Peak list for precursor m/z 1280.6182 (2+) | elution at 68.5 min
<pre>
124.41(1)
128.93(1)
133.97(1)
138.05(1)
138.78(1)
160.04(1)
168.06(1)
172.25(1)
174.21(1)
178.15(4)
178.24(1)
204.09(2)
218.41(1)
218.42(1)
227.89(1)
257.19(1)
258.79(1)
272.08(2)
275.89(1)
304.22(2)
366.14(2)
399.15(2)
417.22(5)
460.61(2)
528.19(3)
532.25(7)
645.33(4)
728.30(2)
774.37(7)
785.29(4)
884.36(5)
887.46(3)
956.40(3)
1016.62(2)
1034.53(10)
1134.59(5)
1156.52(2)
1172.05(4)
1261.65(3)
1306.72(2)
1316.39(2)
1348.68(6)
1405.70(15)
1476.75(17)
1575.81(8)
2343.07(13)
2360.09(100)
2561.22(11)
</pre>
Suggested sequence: SLPGDEEQEVAGSQVFLEIDNRQ (99%)
PTMs: none | Error: +5.1 ppm | Explained intensity: 74% | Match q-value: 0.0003
Identified fragments:
417.22  y3
532.25  y4
645.33  y5
774.37  y6
887.46  y7
1034.53  y8
1261.65  y10
1348.68  y11
1405.70  y12
1476.75  y13
1575.81  y14
2360.09  y21
728.30  b7
2343.07  y21-NH3
1172.05  y21-NH3++
399.15  internal PGDE
528.19  internal PGDEE

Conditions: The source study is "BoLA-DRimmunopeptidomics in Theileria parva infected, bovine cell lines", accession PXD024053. The analysed material came from Bos taurus. Was there a digestion step? No, the peptides were measured without protease treatment.